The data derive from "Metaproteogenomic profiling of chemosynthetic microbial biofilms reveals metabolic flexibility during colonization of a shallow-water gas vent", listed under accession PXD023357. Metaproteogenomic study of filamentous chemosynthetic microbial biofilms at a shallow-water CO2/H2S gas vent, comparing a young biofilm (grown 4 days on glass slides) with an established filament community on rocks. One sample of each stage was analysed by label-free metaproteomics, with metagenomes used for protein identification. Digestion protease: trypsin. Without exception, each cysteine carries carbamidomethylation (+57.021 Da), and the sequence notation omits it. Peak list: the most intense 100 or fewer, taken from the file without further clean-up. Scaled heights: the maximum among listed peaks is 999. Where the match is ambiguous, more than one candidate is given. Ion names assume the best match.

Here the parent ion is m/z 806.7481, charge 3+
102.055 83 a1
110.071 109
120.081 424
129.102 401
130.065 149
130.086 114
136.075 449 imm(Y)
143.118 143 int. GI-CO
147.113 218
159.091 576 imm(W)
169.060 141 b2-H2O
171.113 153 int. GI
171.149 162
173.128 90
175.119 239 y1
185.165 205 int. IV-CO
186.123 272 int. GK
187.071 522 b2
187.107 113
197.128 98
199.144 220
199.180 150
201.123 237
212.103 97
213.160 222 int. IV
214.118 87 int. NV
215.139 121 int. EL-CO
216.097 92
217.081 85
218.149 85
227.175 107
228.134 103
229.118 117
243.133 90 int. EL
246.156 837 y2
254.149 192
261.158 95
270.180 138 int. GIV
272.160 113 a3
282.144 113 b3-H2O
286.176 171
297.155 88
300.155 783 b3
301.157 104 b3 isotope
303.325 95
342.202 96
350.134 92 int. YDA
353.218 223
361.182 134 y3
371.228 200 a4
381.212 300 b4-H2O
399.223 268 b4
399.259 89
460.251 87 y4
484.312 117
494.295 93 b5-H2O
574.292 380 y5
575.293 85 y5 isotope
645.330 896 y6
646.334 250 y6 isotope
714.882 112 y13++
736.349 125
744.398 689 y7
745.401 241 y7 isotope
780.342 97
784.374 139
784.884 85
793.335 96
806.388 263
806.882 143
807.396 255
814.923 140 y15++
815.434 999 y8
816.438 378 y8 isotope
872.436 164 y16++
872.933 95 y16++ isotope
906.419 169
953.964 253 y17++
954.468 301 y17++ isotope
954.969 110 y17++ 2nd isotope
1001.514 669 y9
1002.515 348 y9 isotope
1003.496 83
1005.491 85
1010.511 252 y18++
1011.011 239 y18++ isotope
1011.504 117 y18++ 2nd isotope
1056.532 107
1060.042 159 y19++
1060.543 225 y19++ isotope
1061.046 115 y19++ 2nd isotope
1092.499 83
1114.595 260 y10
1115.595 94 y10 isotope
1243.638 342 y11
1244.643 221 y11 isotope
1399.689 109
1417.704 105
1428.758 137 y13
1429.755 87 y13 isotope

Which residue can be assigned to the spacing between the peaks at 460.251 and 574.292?
For a gap of 114.041, the match is asparagine (N), with residue mass 114.043.

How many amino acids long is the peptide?
The peptide has 22 residues.

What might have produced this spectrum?
EGIVLYDAEGKELWAVANVDAR
Confidence in the match: very high

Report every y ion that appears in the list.
y1, y2, y3, y4, y5, y6, y7, y8, y9, y10, y11, y13, y15, y16, y17, y18 and y19.